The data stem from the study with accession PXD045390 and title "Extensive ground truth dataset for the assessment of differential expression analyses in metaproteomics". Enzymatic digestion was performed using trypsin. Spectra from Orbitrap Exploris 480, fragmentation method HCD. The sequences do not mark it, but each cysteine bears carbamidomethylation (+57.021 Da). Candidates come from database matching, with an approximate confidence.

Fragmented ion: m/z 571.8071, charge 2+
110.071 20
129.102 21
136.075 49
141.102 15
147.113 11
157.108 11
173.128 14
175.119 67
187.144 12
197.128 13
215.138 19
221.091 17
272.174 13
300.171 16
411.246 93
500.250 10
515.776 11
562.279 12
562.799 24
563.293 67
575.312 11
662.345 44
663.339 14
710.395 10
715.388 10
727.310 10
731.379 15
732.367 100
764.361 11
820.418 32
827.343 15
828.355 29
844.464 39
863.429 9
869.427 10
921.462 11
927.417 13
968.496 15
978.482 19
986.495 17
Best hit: RFELADHVR, 99%
Precursor error: +0.4 ppm
Backbone bonds with an ion: 5 of 8
Residues whose order the peaks leave open: F2-E3, L4-D6
Ion assignments: 175.12 -> y1 | 411.25 -> y3 | 710.40 -> y6 | 986.50 -> y8 | 732.37 -> b6 | 869.43 -> b7 | 968.50 -> b8 | 157.11 -> y1-H2O | 300.17 -> b5-H2O(2+) | 562.80 -> p-H2O(2+) | 563.29 -> p-NH3(2+) | 110.07 -> imm(H)
Looks chimeric with: YGTSASAELSR [z=2] - 221.09 -> b2 | 575.31 -> y5 | 662.35 -> y6 | 820.42 -> y8 | 921.46 -> y9 | 978.48 -> y10